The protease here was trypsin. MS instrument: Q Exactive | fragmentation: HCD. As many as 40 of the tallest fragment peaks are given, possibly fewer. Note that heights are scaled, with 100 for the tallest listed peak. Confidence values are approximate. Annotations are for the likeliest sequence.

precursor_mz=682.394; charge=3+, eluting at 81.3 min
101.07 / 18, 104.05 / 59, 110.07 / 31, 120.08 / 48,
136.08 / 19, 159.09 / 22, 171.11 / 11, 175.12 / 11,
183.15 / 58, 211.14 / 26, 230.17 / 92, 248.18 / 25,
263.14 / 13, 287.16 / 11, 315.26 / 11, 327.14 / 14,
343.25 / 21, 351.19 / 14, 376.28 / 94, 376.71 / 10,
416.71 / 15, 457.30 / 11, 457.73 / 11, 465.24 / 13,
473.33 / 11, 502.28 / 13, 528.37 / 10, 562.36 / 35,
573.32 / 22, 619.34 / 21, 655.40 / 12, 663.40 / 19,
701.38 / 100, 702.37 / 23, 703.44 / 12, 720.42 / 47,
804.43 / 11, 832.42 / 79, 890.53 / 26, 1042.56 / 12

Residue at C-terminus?
Lysine, K.

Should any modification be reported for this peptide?
Yes, modified as follows: a TMT 6/10/11-plex tag on the N-terminus and a TMT 6/10/11-plex tag on K15.

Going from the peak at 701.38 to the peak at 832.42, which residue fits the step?
Taking the difference yields 131.04, in agreement with methionine (M), residue mass 131.04.

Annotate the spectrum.
101.07 immonium Q, 104.05 immonium M, 159.09 immonium W, 171.11 internal-LG, 183.15 internal-PI-CO, 211.14 internal-PI, 230.17 tag ion, 376.28 y1, 502.28 b3, 562.36 y2, 573.32 b4, 663.40 y3, 701.38 b5, 720.42 y4, 804.43 a6, 832.42 b6, 890.53 y6, 1042.56 b8

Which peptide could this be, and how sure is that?
[+229.1629]-NTGAQMPILGLGTWK[+229.1629] (confidence 0.99)

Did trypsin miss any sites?
No, none.

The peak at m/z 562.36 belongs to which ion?
m/z 562.36 is identified as y2, representing the last 2 residues (WK), charge 1+.